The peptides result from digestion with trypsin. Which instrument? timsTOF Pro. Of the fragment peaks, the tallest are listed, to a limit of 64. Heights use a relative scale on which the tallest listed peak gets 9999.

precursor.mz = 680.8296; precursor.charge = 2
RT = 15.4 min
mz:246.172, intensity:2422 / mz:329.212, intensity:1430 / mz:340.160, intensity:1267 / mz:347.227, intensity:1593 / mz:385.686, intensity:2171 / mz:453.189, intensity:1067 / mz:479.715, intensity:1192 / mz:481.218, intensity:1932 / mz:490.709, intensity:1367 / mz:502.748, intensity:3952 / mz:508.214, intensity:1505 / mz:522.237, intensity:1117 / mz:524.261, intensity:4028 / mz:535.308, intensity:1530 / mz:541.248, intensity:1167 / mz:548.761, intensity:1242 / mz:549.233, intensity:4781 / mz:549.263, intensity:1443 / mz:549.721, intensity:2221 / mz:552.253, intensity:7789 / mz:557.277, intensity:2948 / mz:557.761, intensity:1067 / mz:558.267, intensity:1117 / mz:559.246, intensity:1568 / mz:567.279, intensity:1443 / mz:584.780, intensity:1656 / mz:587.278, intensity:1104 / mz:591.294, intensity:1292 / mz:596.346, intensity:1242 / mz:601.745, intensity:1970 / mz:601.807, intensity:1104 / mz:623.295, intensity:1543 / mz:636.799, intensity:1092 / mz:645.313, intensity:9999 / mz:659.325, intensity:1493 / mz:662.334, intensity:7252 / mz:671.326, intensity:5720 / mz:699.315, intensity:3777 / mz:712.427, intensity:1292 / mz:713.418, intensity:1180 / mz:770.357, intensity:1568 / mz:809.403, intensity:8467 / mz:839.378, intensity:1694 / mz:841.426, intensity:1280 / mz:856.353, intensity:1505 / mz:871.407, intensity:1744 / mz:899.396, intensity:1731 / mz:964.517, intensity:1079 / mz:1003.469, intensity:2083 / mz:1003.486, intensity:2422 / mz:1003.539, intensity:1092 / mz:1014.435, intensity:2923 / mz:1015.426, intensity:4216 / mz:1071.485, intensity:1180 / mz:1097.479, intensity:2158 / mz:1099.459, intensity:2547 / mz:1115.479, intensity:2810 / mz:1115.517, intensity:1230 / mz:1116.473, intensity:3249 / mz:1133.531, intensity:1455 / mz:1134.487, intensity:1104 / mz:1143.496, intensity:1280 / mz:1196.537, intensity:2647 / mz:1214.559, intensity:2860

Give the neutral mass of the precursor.
A neutral mass of 1359.645 Da follows from (m/z − 1.00728) × 2.

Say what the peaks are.
y3 +TVK: 347.23
y5 +ED: 591.29
y6 +A: 662.33
y7 +F: 809.40
y8 +H(cam): 1003.49
y11++ +SAQ: 645.31
b5: 552.25
b6 +F: 699.32
b7 +A: 770.36
b7++: 385.69
b8 +E: 899.40
b9 +D: 1014.44
b10 +T: 1115.48
b11 +V: 1214.56
y3-H2O: 329.21
y9-H2O++: 557.28
y9-NH3++: 557.76
y11-NH3++: 636.80
b4-H2O: 340.16
b10-H2O: 1097.48
b10-H2O++: 549.23
b10-NH3++: 549.72
b11-H2O: 1196.54
a5: 524.26
a6: 671.33
a8: 871.41
SAQH(cam) internal: 481.22
AQH(cam)F internal: 541.25
y9-NH3++ M+1: 558.27
b10 M+1: 1116.47

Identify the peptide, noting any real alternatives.
ASAQH(cam)FAEDTVK
Match probability: 90%
Competing matches: none

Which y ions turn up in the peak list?
y3, y5, y6, y7, y8 and y11.

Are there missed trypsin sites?
Count: 0.

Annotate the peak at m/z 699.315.
Peak at m/z 699.315, assigned b6: the first 6 residues (ASAQHF), charge 1+.

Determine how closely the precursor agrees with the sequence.
Calculated m/z 680.8282 implies an error of +2.0 ppm.